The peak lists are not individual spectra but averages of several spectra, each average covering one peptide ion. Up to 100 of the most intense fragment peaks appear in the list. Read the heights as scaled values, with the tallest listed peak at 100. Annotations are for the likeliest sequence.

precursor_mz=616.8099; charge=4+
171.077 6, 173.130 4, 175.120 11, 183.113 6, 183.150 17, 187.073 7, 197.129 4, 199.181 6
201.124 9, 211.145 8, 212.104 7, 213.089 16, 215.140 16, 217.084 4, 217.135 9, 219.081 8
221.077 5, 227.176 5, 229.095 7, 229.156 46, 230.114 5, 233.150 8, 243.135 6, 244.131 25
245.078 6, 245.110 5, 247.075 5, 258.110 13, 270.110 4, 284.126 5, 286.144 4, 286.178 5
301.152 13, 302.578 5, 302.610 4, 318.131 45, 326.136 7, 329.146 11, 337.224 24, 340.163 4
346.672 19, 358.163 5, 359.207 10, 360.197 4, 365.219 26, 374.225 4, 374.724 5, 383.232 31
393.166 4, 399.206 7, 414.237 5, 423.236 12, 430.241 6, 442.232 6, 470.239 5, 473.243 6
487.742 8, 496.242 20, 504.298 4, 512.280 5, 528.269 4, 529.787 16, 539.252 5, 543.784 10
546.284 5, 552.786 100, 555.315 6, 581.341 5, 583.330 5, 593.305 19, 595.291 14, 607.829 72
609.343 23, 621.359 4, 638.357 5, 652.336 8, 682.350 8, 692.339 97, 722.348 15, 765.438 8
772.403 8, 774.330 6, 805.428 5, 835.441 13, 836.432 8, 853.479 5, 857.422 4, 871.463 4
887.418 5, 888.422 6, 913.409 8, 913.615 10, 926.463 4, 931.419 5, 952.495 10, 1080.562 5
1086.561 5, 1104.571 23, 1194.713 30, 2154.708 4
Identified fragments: y1 at 175.12, y3 at 423.24, y5 at 595.29, y6 at 692.34, y6++ at 346.67, y7 at 805.43, y8 at 952.50, y9 at 1080.56, b2 at 187.07, b3 at 258.11, b4 at 329.15, b5 at 442.23, b6 at 555.32, b7-H2O at 652.34, a3 at 230.11, a4 at 301.15, a5 at 414.24
Possible peptides: {"ADAALLDEMINNIQFIPGDFTR": "99%"}
Modified residues: none
Calculated mass: 2463.2104 Da
Backbone bonds with an ion: 12 of 21
Protein match: ECA polysaccharide chain length modulation protein (wzzE, P0AG00)
Stretches of unproven order: A1-D2, D7-I13, G18-D19, F20-T21

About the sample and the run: The sample originates from Escherichia coli. The data were collected using HCD fragmentation.